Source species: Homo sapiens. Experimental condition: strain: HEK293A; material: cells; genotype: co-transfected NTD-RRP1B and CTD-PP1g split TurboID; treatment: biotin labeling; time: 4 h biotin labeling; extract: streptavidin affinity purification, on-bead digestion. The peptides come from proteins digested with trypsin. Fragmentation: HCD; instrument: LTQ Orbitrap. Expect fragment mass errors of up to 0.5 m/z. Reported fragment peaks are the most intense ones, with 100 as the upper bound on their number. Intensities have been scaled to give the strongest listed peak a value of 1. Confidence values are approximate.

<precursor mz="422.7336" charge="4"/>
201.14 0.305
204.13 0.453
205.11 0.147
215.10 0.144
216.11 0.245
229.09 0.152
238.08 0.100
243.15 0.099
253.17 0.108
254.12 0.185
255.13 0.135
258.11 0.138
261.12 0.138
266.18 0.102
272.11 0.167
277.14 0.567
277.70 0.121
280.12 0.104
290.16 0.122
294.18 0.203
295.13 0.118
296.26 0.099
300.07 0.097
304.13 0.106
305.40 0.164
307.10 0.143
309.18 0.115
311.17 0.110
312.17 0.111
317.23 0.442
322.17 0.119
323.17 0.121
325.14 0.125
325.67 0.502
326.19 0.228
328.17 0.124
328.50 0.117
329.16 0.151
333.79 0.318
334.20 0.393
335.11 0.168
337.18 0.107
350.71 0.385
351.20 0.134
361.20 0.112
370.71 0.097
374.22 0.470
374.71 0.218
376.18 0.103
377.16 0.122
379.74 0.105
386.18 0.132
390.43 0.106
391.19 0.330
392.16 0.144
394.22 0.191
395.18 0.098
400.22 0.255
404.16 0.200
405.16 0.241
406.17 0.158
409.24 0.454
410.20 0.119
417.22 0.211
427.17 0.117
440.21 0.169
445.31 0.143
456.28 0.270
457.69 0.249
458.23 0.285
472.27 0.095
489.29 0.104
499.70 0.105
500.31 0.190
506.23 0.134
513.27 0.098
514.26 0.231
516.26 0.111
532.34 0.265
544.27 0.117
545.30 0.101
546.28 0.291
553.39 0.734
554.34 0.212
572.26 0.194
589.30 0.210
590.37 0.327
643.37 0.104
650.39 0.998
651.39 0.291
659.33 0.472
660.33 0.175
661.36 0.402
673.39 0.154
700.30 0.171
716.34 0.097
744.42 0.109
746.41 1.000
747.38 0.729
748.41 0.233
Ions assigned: y2 at 204.13, y3 at 317.23, y4 at 445.31, y5 at 532.34, y6 at 661.36, b2 at 294.18, b3 at 409.24, b4 at 572.26, b5 at 700.30, b5++ at 350.71, b7++ at 457.69, b2-NH3 at 277.14, b3-H2O at 391.19, a2 at 266.18, b3 isotope at 410.20
Match: HRDYKVDLESKLGK
Match confidence: secure, 99%
Lower-ranked matches: none in contention
Chemical formula: C74H122N22O23
Calculated mass: 1686.9053 Da
Matched intensity: 21%
Bonds covered: 10 of 13
Species: Homo sapiens
Order not fixed by the main ion series: H1-R2, V6-D7, G13-K14